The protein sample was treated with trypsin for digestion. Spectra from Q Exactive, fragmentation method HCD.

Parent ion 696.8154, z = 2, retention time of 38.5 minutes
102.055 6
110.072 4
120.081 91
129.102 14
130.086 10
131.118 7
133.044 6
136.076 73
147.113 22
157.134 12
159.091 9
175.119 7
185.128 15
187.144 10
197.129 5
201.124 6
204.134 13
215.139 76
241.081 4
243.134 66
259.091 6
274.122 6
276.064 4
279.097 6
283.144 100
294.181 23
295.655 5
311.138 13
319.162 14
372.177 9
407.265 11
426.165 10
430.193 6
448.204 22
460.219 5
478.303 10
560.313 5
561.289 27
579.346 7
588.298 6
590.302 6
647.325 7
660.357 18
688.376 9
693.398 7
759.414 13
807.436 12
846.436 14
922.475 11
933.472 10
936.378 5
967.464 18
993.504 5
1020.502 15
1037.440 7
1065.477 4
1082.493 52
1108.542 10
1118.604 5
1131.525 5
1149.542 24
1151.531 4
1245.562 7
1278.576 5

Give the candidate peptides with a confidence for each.
  FYDC[Carbamidomethyl]NNTALFK	0.99

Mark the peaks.
y(1) 147.113, y(2) 294.181, y(3) 407.265, y(4) 478.303, y(5) 579.346, y(6) 693.398, y(7) 807.436, y(8) 967.464, y(9) 1082.493, y(10) 1245.562, b(2) 311.138, b(3) 426.165, y(1)-H2O 129.102, y(1)-NH3 130.086, y(9)-NH3 1065.477, a(2) 283.144, internal AL-CO 157.134, internal AL 185.128, internal DC[Carbamidomethyl] 276.064, internal YD 279.097, imm F 120.081, imm C(cam) 133.044, imm Y 136.076
Likely interfering peptide: LEESSWVIEDGK, 2+, precursor 696.34. Ions: y(2) 204.134, b(2) 243.134, y(3) 319.162, b(3) 372.177, y(4) 448.204, y(5) 561.289, y(6) 660.357, y(7) 846.436, y(8) 933.472, y(9) 1020.502, y(10) 1149.542, y(11) 1278.576